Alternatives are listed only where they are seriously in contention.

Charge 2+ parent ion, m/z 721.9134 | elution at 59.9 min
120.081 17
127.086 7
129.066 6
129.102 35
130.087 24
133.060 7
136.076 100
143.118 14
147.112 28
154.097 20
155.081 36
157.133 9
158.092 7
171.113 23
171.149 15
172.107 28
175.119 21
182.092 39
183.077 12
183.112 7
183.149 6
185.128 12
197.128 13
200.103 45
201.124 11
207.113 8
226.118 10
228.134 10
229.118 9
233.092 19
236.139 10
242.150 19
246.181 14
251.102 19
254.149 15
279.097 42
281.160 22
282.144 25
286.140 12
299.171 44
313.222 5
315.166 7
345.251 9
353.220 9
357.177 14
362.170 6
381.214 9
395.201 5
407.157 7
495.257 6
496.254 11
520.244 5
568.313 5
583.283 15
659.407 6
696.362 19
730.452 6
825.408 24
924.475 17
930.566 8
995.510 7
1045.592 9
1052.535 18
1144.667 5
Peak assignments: 147.112 is y(1) +K, 246.181 is y(2) +V, 345.251 is y(3) +V, 659.407 is y(6) +SNL, 730.452 is y(7) +A, 930.566 is y(9) +SL, 1045.592 is y(10) +D, 1144.667 is y(11) +V, 200.103 is b(2) +QA, 299.171 is b(3) +V, 129.102 is y(1)-18, 130.087 is y(1)-17, 182.092 is b(2)-18, 183.077 is b(2)-17, 281.160 is b(3)-18, 282.144 is b(3)-17, 381.214 is b(4)-17, 495.257 is b(5)-18, 583.283 is b(6)-17, 696.362 is b(7)-17, 172.107 is a(2), 315.166 is SNL internal
Putative peptide: QAVVDSLASNLVVK (near certain)
Theoretical neutral mass: 1441.8140 Da
Precursor mass error: -1.2 ppm
Matched intensity: 39%
Backbone bonds with an ion: 9 of 13
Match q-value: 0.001
Neutral mass: 1441.812 Da
Stretches of unproven order: Q1-A2, S6-L7, S9-L11

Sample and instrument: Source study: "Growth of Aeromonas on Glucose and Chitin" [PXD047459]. The study's record names Aeromonas bestiarum and Aeromonas rivuli. Recorded for this sample: strain: DSM 13956; material: culture supernatant (secretome); medium: M9 minimal medium with amorphous chitin 0.5 g/L. Peptides were generated by digestion with trypsin. The fragmentation method was HCD, and the measurements were made on Q Exactive HF.